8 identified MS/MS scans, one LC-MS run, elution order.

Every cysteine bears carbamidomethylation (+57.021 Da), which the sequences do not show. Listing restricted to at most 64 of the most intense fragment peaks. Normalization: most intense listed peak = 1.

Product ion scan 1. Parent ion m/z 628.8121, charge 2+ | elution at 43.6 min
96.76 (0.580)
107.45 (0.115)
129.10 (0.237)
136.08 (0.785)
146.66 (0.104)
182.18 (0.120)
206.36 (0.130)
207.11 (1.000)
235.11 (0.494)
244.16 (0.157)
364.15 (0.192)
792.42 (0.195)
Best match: YAETYEAGKPK
Match confidence: strong, 90%
Explained intensity: 74%
Protein match: DNA-directed RNA polymerase subunit (TRIADDRAFT_49721, B3RM26)
Observed mass: 1255.610 Da
Residues the ladder does not order: Y1-A2, Y5-K9, P10-K11
Assigned peaks: 207.11 a2 | 136.08 immonium Y | 235.11 b2 | 129.10 y1-18 | 792.42 y7 | 364.15 b3 | 244.16 y2

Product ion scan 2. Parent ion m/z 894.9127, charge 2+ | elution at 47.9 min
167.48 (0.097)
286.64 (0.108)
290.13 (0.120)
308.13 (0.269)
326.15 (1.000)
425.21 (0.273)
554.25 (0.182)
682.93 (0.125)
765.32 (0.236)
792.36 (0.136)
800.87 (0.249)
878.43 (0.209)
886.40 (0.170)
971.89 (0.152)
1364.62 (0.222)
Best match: TSHVEQTIQCQESNK
Match confidence: strong, 90%
Explained intensity: 83%
Protein match: Lipocalin/cytosolic fatty-acid binding domain-containing protein (TRIADDRAFT_59085, B3S4H3)
Observed mass: 1787.811 Da
Residues the ladder does not order: T1-S2, Q6-Q9, C10-K15
Assigned peaks: 326.15 b3 | 425.21 b4 | 308.13 b3-18 | 800.87 y13^2 | 765.32 y6 | 1364.62 y11 | 878.43 b8-18 | 554.25 b5 | 886.40 precursor-17^2 | 792.36 y13-17^2

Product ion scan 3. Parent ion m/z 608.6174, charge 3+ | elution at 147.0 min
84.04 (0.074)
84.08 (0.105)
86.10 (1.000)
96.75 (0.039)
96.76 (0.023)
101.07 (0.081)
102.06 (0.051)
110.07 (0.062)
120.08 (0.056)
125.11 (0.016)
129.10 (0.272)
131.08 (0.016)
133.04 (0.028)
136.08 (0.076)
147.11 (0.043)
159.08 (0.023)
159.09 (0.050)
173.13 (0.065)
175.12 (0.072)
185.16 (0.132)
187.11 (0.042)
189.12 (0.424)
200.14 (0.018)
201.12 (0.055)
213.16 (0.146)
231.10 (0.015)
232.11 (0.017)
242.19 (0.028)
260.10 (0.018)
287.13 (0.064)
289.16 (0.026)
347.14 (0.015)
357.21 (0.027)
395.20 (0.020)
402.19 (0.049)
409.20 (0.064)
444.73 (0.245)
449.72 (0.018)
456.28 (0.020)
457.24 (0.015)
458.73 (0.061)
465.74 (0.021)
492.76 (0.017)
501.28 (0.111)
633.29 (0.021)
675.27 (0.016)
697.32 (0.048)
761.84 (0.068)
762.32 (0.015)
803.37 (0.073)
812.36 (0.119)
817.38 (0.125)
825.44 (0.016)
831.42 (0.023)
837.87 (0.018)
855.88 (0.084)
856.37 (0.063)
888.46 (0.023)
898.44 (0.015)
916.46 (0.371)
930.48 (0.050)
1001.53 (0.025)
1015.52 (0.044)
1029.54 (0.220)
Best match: LSTEEAERQFEEAER
Match confidence: very strong, 99%
Explained intensity: 46%
Protein match: Tropomyosin (TRIADDRAFT_51860, B3RL32)
Observed mass: 1822.830 Da
Residues the ladder does not order: E5-R8, Q9-F10, E11-E14
Assigned peaks: 86.10 immonium L/I | 916.46 b8 | 812.36 y13^2 | 855.88 y14^2 | 101.07 immonium Q | 84.04 immonium E-18 | 803.37 y13-18^2 | 175.12 y1 | 761.84 y12^2 | 173.13 a2 | 287.13 y2-17 | 458.73 b8^2 | 120.08 immonium F | 201.12 b2 | 102.06 immonium E | 697.32 y11^2 | 633.29 y5 | 449.72 b8-18^2 | 898.44 b8-18 | 231.10 internal-TE
Probable second peptide in the scan: IKDVGGSCVLVA, 2+, precursor 609.33. Ions: 189.12 y2 | 242.19 b2 | 357.21 b3 | 456.28 b4 | 817.38 b8 | 1029.54 b10

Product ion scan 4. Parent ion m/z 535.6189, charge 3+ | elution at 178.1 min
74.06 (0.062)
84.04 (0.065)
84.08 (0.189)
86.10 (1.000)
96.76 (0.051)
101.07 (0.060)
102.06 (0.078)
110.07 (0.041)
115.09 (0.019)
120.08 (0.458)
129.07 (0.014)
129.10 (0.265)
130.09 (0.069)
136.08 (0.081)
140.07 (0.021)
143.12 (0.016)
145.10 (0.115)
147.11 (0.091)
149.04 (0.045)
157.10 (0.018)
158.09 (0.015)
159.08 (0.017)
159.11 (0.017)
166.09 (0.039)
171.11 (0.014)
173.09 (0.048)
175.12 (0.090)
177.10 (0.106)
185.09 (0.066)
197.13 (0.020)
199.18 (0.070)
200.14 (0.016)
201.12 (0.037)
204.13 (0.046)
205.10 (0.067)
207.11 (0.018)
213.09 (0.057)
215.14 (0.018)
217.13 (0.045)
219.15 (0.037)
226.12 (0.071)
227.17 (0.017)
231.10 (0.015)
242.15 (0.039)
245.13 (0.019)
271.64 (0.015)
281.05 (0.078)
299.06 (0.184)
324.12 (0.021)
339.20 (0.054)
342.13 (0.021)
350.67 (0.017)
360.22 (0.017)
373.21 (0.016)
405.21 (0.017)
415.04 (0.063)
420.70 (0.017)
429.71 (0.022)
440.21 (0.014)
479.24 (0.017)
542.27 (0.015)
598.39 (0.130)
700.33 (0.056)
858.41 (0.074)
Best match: DPGQKPFTFQVGVGK
Match confidence: strong, 90%
Explained intensity: 31%
Protein match: peptidylprolyl isomerase (TRIADDRAFT_21313, B3RNT2)
Observed mass: 1603.835 Da
Residues the ladder does not order: D1-P2, G3-V11, G12-V13
Assigned peaks: 120.08 immonium F | 129.10 y1-18 | 84.08 immonium K-17 | 147.11 y1 | 130.09 y1-17 | 185.09 a2 | 84.04 immonium Q-17 | 74.06 y1^2 | 101.07 immonium Q | 213.09 b2 | 204.13 y2 | 360.22 y4
Probable second peptide in the scan: ILKPQVDAIGFVGTGTHTER, 4+, precursor 535.54. Ions: 175.12 y1 | 227.17 b2 | 405.21 y3 | 542.27 y4 | 700.33 y6 | 858.41 y8

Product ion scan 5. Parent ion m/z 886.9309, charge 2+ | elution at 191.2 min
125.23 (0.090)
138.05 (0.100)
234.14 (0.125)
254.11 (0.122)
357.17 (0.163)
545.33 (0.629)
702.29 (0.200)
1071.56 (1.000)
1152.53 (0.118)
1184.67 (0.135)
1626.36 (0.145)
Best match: SDDPSSLPSINDPTISK
Match confidence: strong, 90%
Explained intensity: 74%
Protein match: Mediator of RNA polymerase II transcription subunit 1 (TRIADDRAFT_54978, B3RQG3)
Observed mass: 1771.847 Da
Residues the ladder does not order: S1-S6, P8-D12, P13-I15, S16-K17
Assigned peaks: 1071.56 y10 | 545.33 y5 | 702.29 b7 | 1184.67 y11 | 234.14 y2

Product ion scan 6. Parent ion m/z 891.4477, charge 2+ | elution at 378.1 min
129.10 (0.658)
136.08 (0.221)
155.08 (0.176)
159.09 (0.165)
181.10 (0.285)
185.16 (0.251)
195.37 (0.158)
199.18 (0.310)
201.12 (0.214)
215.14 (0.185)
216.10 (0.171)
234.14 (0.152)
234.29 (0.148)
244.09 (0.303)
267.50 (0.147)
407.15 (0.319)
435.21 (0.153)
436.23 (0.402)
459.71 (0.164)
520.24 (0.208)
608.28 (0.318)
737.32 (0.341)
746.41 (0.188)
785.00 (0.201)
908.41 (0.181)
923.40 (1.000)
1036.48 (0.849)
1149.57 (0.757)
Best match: LINEYLLWEGDFGGR
Match confidence: strong, 90%
Explained intensity: 64%
Protein match: Elongation factor 1-gamma (TRIADDRAFT_63207, B3RJK0)
Observed mass: 1780.881 Da
Residues the ladder does not order: L1-Y5, G10-D11, F12-R15
Assigned peaks: 923.40 y8 | 1036.48 y9 | 1149.57 y10 | 436.23 y4 | 737.32 y7 | 407.15 internal-NEY | 608.28 y6 | 199.18 a2 | 244.09 internal-NE | 136.08 immonium Y | 520.24 internal-INEY | 746.41 b6 | 216.10 internal-NE-28 | 159.09 immonium W

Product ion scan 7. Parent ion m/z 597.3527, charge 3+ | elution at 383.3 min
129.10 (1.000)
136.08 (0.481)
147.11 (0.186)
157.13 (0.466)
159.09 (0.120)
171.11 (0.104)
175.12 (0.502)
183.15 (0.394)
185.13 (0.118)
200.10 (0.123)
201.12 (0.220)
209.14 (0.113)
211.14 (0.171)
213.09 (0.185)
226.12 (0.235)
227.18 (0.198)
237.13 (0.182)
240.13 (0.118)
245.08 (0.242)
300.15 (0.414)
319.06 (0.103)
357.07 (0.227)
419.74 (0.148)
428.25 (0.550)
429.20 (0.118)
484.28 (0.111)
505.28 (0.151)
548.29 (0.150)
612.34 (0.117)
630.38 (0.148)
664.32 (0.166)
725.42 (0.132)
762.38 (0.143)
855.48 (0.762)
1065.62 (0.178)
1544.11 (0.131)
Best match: AIDLAQLPIPQLEQLK
Match confidence: very strong, 99%
Explained intensity: 49%
Protein match: Prefoldin subunit 5 (TRIADDRAFT_53868, B3RQD6)
Observed mass: 1789.036 Da
Residues the ladder does not order: A1-I2, L4-A5, P8-I9, P10-Q11, L12-L15
Assigned peaks: 129.10 y1-18 | 855.48 y7 | 428.25 y7^2 | 157.13 a2 | 300.15 b3 | 147.11 y1 | 1065.62 y9 | 630.38 y5 | 419.74 y7-17^2 | 725.42 b7 | 185.13 b2 | 612.34 b6 | 484.28 b5

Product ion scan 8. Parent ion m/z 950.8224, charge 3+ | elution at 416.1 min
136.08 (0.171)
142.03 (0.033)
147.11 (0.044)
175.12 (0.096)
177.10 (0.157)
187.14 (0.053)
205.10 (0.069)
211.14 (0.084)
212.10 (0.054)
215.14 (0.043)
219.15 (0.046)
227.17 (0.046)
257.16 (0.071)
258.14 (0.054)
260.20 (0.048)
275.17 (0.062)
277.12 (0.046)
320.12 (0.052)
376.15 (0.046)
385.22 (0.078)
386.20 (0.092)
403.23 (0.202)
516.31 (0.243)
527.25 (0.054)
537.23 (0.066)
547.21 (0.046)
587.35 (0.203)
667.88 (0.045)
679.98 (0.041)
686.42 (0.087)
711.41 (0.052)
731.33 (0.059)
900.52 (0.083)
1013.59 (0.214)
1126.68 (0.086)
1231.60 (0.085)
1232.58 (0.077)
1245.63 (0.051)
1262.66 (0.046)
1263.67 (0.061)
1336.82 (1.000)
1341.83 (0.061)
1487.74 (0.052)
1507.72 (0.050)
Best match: GFDPNSLSLVTIVFEGTEEEVALQQK
Match confidence: strong, 90%
Explained intensity: 36%
Protein match: Alkylglycerone-phosphate synthase (TRIADDRAFT_31058, B3S8N9)
Observed mass: 2849.445 Da
Residues the ladder does not order: G1-F2, P4-L7, S8-V13, F14-E15, G16-E20
Assigned peaks: 516.31 y4 | 587.35 y5 | 403.23 y3 | 177.10 a2 | 386.20 y3-17 | 686.42 y6 | 1231.60 y11 | 385.22 y3-18 | 257.16 y2-18 | 205.10 b2 | 275.17 y2 | 731.33 b7 | 258.14 y2-17 | 320.12 b3 | 1507.72 y13 | 147.11 y1

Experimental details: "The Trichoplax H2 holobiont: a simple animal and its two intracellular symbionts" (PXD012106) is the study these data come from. Species: Trichoplax sp. H2. The sample: material: whole animals. Proteolytic enzyme: trypsin. The fragmentation method was HCD, and the measurements were made on Q Exactive.